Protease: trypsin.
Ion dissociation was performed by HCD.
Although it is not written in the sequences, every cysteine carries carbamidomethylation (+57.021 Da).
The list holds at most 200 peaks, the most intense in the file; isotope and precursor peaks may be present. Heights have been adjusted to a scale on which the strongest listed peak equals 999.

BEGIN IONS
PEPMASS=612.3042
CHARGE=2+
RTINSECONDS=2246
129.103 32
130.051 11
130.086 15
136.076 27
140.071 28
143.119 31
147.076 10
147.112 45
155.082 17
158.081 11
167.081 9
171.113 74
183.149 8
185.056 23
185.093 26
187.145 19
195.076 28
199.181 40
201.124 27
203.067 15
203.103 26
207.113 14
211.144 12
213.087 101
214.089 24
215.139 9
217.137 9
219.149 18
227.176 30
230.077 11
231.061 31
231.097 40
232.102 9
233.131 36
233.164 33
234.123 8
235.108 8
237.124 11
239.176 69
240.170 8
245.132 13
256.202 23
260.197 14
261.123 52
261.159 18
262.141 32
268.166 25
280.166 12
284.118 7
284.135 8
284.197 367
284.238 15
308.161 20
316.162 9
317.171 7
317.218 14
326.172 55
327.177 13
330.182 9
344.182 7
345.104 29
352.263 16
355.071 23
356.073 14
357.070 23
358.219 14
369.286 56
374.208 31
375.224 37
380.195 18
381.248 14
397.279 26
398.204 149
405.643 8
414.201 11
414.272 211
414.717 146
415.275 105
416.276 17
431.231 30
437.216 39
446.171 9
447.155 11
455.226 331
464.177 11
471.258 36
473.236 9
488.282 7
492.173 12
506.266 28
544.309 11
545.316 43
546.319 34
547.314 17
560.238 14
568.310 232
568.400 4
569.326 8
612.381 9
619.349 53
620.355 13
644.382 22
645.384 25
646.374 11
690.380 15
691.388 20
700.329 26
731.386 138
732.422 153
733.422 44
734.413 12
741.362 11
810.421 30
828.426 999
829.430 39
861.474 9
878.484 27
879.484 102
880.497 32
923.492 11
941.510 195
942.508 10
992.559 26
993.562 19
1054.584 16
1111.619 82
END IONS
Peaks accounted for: 147.112 -> y(1) +K; 262.141 -> y(2) +D; 375.224 -> y(3) +L; 506.266 -> y(4) +M; 619.349 -> y(5) +L; 231.061 -> b(2) +DD; 345.104 -> b(3) +N; 492.173 -> b(4) +F; 129.103 -> y(1)-18; 130.086 -> y(1)-17; 700.329 -> b(6)-18; 203.067 -> a(2); 464.177 -> a(4); 620.355 -> y(5) isotope
Proposed peptides:
#1 DDNFILMLDK | 0.90
Mods: none
Mass error: +2.8 ppm
Cleavages seen: 8 of 9
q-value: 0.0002
Measured neutral mass: 1222.594 Da
Residues the ladder does not order: none
Likely interfering peptide: ETLFSVMPGLK, charge 2, m/z 611.33; its peaks: 231.097 -> b(2); 260.197 -> y(2); 317.218 -> y(3); 344.182 -> b(3); 414.272 -> y(4); 545.316 -> y(5); 644.382 -> y(6); 878.484 -> y(8)